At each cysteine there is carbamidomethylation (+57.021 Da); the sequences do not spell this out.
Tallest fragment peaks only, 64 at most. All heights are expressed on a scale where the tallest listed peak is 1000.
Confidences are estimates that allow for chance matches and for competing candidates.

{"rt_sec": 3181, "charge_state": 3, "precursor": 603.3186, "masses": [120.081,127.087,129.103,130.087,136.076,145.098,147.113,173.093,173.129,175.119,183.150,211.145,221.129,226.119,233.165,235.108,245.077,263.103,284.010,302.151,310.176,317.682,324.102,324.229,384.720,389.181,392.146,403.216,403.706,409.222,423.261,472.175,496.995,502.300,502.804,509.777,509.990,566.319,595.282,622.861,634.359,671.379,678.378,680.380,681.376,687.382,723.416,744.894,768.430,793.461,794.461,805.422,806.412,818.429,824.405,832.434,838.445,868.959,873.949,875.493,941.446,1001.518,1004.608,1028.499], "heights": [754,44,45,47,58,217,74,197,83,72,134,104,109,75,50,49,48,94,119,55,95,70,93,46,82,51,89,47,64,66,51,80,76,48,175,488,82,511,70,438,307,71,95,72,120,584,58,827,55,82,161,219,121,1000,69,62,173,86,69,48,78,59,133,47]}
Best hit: ATFDELIGRPIGEFSR
ID confidence: 0.99
Also possible: nothing close
Mass error: +4.2 ppm; Protein: High affinity cationic amino acid transporter 1 (SLC7A1, P30825); Protein's organism: Homo sapiens; Neutral mass: 1806.934 Da; Order not fixed by the main ion series: G8-R9, P10-I11, G12-E13, F14-S15
Peak identities: 175.12 y1, 409.22 y3, 595.28 y5, 805.42 y7, 403.22 y7++, 509.78 y9++, 566.32 y10++, 622.86 y11++, 687.38 y12++, 744.89 y13++, 818.43 y14++, 868.96 y15++, 173.09 b2, 1001.52 y9-NH3, 678.38 y12-H2O++, 302.15 b3-H2O, 145.10 a2, 183.15 int(PI-CO), 211.15 int(PI), 235.11 int(FS), 245.08 int(DE), 263.10 int(FD), 392.15 int(FDE), 120.08 imm. F

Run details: This one is from Homo sapiens. Fragmented by HCD.